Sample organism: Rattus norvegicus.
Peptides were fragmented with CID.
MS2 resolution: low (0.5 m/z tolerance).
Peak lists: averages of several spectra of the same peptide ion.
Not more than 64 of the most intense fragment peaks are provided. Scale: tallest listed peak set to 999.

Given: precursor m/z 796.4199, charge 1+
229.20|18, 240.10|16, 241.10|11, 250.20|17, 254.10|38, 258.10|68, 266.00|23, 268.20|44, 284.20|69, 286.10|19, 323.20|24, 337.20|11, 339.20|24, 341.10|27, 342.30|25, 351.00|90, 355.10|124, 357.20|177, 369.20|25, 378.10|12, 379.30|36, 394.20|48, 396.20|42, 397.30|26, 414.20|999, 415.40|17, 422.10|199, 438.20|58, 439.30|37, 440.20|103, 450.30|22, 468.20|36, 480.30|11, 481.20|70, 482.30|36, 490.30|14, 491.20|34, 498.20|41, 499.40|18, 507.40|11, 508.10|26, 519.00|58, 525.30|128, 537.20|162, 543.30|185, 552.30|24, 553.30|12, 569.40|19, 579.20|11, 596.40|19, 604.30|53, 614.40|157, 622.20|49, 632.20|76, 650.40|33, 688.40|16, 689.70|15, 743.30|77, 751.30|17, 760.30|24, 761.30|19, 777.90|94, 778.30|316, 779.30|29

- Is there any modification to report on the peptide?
  Yes, record cyclisation to pyroglutamate on Q1.

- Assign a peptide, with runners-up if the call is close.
  - Q[-17.0265]AAEGPLK: 99%

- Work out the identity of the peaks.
  414.20 y4, 778.30 precursor-H2O, 422.10 b5-H2O, 543.30 y5, 357.20 y3, 537.20 b6, 614.40 y6, 525.30 y5-H2O, 355.10 a4, 440.20 b5, 415.40 y4 13C

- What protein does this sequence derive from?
  Glyceraldehyde-3-phosphate dehydrogenase (Gapdh, P04797), residues 262 to 269.

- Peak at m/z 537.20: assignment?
  That's b6 at m/z 537.20, in other words the first 6 residues (QAAEGP), charge 1+.